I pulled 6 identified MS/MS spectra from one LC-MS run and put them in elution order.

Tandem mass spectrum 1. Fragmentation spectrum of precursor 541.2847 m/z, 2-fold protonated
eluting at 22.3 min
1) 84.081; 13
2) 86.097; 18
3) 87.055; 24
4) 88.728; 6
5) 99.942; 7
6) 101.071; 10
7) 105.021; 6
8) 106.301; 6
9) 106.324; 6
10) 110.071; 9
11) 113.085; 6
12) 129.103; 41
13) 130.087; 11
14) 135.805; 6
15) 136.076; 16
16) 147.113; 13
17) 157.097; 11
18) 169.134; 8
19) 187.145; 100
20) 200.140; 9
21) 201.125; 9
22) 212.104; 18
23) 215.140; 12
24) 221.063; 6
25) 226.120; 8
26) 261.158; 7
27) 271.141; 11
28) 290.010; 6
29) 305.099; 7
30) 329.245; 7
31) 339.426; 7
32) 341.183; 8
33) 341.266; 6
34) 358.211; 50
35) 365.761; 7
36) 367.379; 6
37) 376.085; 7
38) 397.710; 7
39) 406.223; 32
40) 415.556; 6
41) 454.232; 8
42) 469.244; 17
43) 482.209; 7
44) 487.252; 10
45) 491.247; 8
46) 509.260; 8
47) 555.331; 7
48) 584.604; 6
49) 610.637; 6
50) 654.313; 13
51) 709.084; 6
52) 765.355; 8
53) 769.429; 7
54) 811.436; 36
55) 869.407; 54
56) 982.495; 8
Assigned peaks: 358.21 y3, 129.10 a2, 811.44 y7, 406.22 y7^2, 87.06 immonium N, 86.10 immonium L/I, 469.24 y4-H2O, 84.08 immonium K-NH3, 147.11 y1, 157.10 b2, 130.09 y1-NH3, 271.14 b3, 487.25 y4, 454.23 y8-H2O^2, 341.18 y3-NH3, 982.50 y9, 397.71 y7-NH3^2, 261.16 y2
Top candidate: VGNPNIEPNK
Est. probability: 0.99
Molecular formula: C46H76N14O16
Residues the ladder does not order: P4-I6

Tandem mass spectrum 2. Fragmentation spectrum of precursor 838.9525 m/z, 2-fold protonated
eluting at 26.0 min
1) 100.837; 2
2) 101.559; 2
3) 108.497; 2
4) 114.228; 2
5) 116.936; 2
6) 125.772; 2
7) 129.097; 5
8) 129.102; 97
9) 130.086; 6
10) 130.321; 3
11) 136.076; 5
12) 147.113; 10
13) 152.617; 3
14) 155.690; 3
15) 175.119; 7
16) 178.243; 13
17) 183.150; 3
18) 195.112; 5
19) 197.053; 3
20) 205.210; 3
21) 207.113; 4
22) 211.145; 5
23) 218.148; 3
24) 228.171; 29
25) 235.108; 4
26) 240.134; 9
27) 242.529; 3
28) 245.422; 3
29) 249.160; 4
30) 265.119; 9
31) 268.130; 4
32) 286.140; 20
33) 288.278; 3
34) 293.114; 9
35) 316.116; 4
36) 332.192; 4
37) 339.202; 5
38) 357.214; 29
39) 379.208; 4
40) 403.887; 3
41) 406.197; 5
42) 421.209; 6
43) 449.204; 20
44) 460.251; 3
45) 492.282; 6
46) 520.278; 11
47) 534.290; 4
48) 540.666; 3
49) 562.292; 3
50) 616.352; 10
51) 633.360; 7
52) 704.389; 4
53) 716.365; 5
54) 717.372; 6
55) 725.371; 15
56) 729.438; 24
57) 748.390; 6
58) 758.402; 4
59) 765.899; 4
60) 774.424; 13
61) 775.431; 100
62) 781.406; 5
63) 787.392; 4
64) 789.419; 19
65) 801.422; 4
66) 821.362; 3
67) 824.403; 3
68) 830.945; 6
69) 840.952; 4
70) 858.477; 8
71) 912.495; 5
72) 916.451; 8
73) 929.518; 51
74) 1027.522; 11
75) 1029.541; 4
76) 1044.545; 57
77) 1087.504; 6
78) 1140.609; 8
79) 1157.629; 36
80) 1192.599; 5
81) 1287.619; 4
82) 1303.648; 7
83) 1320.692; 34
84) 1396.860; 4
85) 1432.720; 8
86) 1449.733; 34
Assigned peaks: 129.10 y1-H2O, 1044.55 y9, 929.52 y8, 1157.63 y10, 1320.69 y11, 1449.73 y12, 357.21 b3, 228.17 b2, 729.44 y6, 789.42 y13^2, 725.37 y12^2, 1027.52 y9-NH3, 520.28 b4, 147.11 y1, 616.35 y5, 265.12 int. EY-CO, 293.11 int. EY, 858.48 y7, 1140.61 y10-NH3, 1432.72 y12-NH3, 633.36 b5, 748.39 b6, 421.21 int. KEY, 130.09 y1-NH3, 492.28 a4, 136.08 immonium Y, 339.20 b3-H2O, 716.37 y12-H2O^2, 211.15 b2-NH3, 912.50 y8-NH3, 406.20 int. EYI, 765.90 b13^2, 534.29 int. KEYI, 332.19 y3, 316.12 int. DAE, 460.25 y4, 218.15 y2
Top candidate: VKEYIDAELRQNAK
Est. probability: 0.99
Molecular formula: C73H121N21O24
Residues the ladder does not order: none

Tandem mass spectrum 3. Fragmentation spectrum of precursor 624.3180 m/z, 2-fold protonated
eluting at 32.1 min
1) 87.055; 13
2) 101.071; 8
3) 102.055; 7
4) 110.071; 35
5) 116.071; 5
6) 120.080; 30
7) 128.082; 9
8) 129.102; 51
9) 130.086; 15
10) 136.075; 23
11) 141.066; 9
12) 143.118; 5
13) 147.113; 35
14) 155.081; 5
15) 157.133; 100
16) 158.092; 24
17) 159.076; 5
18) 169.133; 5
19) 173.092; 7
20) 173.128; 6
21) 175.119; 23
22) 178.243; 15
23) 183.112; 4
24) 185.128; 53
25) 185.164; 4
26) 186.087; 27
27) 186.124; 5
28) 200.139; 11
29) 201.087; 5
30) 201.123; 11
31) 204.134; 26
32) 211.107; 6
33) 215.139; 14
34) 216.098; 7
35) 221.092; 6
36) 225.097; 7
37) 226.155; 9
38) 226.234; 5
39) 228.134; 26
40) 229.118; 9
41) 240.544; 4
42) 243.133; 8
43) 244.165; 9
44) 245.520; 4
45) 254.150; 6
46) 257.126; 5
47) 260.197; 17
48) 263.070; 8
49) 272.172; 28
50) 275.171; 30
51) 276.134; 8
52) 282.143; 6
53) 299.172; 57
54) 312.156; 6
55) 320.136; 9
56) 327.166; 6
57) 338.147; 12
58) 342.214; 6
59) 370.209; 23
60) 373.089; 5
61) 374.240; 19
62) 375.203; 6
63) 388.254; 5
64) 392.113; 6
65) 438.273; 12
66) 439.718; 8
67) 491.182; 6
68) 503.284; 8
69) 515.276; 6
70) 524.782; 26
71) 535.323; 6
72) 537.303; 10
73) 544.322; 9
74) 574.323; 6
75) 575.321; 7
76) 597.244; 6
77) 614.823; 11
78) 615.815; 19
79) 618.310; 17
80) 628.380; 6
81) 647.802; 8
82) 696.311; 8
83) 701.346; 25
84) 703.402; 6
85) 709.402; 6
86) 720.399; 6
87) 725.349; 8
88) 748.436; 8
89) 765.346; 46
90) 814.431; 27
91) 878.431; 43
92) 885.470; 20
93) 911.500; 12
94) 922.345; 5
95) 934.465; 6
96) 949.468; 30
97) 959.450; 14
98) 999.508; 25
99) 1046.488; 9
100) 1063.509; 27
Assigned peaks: 157.13 a2, 299.17 b3, 185.13 b2, 129.10 y1-H2O, 765.35 y7, 878.43 y8, 147.11 y1, 275.17 y3, 949.47 y9, 814.43 y8-CH4SO, 1063.51 y10, 228.13 int. VAG, 204.13 y2, 701.35 y7-CH4SO, 999.51 y10-CH4SO, 370.21 b4, 885.47 y9-CH4SO, 374.24 y4, 618.31 y6, 130.09 y1-NH3, 87.06 immonium N, 1046.49 y10-NH3, 503.28 y5, 439.72 y8^2, 102.06 immonium E, 342.21 a4, 491.18 int. M[+15.9949]DEV, 392.11 int. M[+15.9949]DE, 282.14 b3-NH3, 186.12 y2-H2O
Top candidate: ALNALM[+15.9949]DEVAGK
Est. probability: 0.99
Molecular formula: C52H90N14O19S
Residues the ladder does not order: A1-L2
Another precursor seems to contribute: EAHYNVFQLK, 2+, precursor 624.82. Ions: 201.09 b2, 260.20 y2, 338.15 b3, 388.25 y3, 535.32 y4, 748.44 y6, 911.50 y7

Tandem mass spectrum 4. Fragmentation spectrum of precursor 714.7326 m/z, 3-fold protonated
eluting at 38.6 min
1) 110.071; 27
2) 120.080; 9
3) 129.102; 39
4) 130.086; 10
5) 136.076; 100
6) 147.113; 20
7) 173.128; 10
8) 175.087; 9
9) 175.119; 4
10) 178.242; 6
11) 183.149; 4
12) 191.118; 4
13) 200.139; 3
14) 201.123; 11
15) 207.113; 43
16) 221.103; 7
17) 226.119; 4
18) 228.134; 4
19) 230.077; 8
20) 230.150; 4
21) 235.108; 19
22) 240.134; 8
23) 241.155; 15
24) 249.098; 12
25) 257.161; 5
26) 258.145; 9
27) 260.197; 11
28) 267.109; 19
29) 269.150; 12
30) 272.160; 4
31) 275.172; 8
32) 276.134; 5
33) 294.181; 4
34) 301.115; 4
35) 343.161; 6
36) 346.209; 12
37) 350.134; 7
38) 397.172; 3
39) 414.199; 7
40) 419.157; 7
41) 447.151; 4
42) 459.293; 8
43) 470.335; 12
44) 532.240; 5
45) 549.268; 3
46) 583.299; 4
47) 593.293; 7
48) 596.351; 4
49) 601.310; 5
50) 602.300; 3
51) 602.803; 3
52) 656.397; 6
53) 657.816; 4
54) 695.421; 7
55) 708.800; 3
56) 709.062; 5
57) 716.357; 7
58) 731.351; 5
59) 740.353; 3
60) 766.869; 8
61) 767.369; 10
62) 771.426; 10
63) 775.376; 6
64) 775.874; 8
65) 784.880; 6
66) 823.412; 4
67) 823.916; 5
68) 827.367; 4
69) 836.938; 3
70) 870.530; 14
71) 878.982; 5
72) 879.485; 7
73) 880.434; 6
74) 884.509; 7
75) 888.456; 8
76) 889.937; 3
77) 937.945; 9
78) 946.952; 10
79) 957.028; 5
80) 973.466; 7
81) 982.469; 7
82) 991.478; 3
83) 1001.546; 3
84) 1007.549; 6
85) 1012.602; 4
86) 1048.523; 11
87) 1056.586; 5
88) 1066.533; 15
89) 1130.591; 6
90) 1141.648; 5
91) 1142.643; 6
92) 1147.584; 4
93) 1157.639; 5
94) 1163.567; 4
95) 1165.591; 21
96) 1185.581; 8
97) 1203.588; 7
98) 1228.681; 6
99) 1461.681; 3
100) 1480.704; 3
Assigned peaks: 129.10 y1-H2O, 147.11 y1, 470.34 y4, 260.20 y2, 771.43 y7, 130.09 y1-NH3, 888.46 b9, 884.51 y8, 879.49 y16^2 13C, 1130.59 b11, 656.40 y6, 775.38 b8, 1007.55 y19^2, 1142.64 y10 13C, 878.98 y16^2, 1141.65 y10, 709.06 precursor-NH3^3, 957.03 y18^2, 1012.60 y9, 230.15 b2, 1001.55 b10, 836.94 b16^2
Top candidate: KTGVTAGC[+57.0215]IIEKIDGEPILK
Est. probability: 0.99
Molecular formula: C94H164N24O30S
Residues the ladder does not order: G3-V4, T5-C8, G15-E16, P17-I18

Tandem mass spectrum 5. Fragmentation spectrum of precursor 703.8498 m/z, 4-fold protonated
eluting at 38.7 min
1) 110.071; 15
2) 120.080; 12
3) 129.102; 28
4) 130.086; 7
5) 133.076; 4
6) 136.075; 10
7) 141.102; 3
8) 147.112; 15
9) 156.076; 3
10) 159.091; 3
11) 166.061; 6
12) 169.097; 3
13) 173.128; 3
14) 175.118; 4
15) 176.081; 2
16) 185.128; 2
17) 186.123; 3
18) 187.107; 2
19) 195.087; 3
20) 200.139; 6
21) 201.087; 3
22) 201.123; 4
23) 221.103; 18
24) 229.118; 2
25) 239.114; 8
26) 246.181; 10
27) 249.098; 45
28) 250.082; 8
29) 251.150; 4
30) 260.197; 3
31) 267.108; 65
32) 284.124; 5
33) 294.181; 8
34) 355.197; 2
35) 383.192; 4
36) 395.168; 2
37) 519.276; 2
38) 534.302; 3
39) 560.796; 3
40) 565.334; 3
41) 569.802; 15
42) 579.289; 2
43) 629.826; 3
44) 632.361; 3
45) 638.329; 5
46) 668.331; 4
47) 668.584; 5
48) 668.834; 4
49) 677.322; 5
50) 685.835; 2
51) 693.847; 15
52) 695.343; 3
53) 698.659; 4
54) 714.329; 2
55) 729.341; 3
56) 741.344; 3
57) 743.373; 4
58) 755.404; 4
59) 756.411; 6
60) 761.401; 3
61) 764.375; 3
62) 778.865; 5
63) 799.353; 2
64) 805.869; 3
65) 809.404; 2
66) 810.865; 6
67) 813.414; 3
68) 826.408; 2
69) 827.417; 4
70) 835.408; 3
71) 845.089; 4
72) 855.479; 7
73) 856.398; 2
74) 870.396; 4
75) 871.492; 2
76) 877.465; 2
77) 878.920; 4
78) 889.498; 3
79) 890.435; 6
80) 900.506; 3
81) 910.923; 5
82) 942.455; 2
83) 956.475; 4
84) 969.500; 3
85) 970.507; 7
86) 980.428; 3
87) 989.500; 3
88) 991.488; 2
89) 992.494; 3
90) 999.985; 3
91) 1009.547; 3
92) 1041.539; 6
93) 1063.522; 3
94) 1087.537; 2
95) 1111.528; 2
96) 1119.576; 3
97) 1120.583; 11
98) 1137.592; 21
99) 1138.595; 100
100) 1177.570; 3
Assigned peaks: 129.10 y1-H2O, 110.07 immonium H, 147.11 y1, 246.18 y2, 130.09 y1-NH3, 677.32 b12^2, 668.58 y23^4 13C, 668.83 y23^4 13C2, 668.33 y23^4, 870.40 b15^2, 845.09 y22^3, 741.34 b13^2, 761.40 y7, 805.87 b14^2, 632.36 y6, 889.50 y8, 871.49 y8-H2O, 519.28 y5, 395.17 b4, 579.29 b6
Top candidate: AAHDAIKPM[+15.9949]C[+57.0215]EIQEELAKELGTDVK
Est. probability: 0.90
Molecular formula: C119H198N32O42S2
Residues the ladder does not order: A5-I6, K7-I12, L16-A17, G21-D23

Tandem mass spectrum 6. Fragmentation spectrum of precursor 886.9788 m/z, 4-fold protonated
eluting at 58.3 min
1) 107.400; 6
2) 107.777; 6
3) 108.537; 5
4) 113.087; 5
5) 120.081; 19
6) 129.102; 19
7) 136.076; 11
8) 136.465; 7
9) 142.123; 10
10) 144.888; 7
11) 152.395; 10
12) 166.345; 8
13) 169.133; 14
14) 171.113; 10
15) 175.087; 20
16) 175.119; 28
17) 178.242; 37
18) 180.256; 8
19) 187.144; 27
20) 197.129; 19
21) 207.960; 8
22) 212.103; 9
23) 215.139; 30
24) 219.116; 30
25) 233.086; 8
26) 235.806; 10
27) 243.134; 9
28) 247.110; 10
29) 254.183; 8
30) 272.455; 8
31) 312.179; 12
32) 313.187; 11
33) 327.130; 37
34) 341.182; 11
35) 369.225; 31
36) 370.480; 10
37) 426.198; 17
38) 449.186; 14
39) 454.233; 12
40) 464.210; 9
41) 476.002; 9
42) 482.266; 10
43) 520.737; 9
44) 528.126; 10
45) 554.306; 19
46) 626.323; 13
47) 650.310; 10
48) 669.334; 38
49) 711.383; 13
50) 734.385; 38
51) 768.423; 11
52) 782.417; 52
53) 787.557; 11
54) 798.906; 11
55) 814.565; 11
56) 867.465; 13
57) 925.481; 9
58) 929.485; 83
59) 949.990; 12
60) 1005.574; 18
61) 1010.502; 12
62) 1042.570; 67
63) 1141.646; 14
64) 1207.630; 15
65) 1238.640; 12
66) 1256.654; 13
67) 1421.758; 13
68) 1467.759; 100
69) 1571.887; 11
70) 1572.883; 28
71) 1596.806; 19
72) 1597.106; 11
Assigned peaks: 1467.76 y12, 929.49 y7, 1042.57 y8, 782.42 y6, 734.39 y12^2, 669.33 y5, 327.13 int. PND, 215.14 b2, 175.12 y1, 187.14 a2, 197.13 b2-H2O, 1596.81 y13, 554.31 y4, 120.08 immonium F, 426.20 int. PNDV, 1141.65 y9, 711.38 b15^2, 1256.65 y10, 1421.76 b15, 454.23 int. LEPN, 312.18 y2, 341.18 b4-H2O, 798.91 y13^2, 171.11 int. GI, 243.13 int. LE, 212.10 int. PN
Top candidate: ITSGPVLDKPGDLAGILTSLEPNDVLFIDEIHR
Est. probability: 0.90
Molecular formula: C159H258N40O51
Residues the ladder does not order: I1-T2, S3-G15, I16-L20, P22-N23, E30-I31

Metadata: Sample origin: Prevotella intermedia ATCC 25611 = DSM 20706. Sample details: strain: ATCC 25611; medium: brain-heart infusion and tryptic soy broth with hemin, vitamin K and cysteine; time: 24 h growth. The proteins were cleaved with trypsin. The measurements were made on Orbitrap Fusion Lumos.